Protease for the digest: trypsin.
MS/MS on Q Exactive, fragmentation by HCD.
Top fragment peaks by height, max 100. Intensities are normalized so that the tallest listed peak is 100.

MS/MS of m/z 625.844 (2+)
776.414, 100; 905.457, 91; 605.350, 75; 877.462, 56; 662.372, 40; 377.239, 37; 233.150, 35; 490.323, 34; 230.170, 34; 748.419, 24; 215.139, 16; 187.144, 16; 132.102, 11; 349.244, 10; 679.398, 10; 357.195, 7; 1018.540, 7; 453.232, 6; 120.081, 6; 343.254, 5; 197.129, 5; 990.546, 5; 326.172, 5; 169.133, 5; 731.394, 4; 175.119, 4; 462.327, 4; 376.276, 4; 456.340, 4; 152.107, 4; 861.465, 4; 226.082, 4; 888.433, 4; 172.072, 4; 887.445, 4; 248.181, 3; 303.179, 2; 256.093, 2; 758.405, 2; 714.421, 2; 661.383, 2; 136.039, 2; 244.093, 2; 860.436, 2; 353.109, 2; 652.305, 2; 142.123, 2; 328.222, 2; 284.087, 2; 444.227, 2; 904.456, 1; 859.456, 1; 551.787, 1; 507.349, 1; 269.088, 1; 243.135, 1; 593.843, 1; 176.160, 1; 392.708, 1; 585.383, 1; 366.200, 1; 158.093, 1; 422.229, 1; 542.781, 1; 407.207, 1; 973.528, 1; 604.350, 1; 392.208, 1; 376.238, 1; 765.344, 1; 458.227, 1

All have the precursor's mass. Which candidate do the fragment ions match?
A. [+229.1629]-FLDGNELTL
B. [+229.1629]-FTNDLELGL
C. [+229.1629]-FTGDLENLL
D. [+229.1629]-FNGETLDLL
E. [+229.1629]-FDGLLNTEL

A - [+229.1629]-FLDGNELTL. b and y ions that find a matching peak: 9 for A, 2 for B, 2 for C, 2 for D and 4 for E.

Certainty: almost certain
Assignments: y1 +L = 132.102, y2 +T = 233.150, b1 +[+229.1629]-F = 377.239, b2 +L = 490.323, b3 +D = 605.350, b4 +G = 662.372, b5 +N = 776.414, b6 +E = 905.457, b7 +L = 1018.540, y2-H2O = 215.139, y3-H2O = 328.222, b5-H2O = 758.405, b6-H2O = 887.445, b6-NH3 = 888.433, a1 = 349.244, a2 = 462.327, a5 = 748.419, a6 = 877.462, a7 = 990.546, internal-GN = 172.072, internal-NE-H2O = 226.082, internal-EL = 243.135, internal-NE = 244.093, internal-NELT = 458.227, imm. F = 120.081, whole tag = 230.170